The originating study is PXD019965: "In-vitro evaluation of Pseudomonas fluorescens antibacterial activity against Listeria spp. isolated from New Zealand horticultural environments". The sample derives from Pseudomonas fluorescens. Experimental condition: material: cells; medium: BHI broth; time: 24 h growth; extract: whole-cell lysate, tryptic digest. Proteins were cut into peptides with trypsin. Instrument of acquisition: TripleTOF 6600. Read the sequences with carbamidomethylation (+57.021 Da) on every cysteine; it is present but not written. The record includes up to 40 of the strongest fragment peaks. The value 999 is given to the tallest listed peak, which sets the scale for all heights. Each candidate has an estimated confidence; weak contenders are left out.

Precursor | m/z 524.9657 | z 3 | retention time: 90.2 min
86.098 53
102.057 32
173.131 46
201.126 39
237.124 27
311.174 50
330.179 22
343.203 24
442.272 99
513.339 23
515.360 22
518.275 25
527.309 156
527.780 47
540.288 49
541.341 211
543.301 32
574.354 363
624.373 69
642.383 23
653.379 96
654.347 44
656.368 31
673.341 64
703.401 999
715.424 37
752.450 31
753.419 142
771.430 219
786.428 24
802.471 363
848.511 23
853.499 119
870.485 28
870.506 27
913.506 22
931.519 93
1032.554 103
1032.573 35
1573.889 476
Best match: VTQLVTEVESNLLK [very high, 99%]
Modified residues: none | Molecular formula: C69H121N17O24 | Precursor mass error: -1.1 ppm | Matched intensity: 68% | Backbone bonds with an ion: 7 of 13 | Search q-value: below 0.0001 | Precursor neutral mass: 1571.875 Da | Residues the ladder does not order: V1-T2, Q3-L4, S10-K14
Peak annotations: 574.354: y5, 703.401: y6, 802.471: y7, 931.519: y8, 1032.554: y9, 201.126: b2, 442.272: b4, 541.341: b5, 642.383: b6, 771.430: b7, 870.485: b8, 343.203: y6-18^2, 913.506: y8-18, 311.174: b3-18, 624.373: b6-18, 753.419: b7-18, 173.131: a2, 513.339: a5, 86.098: immonium L/I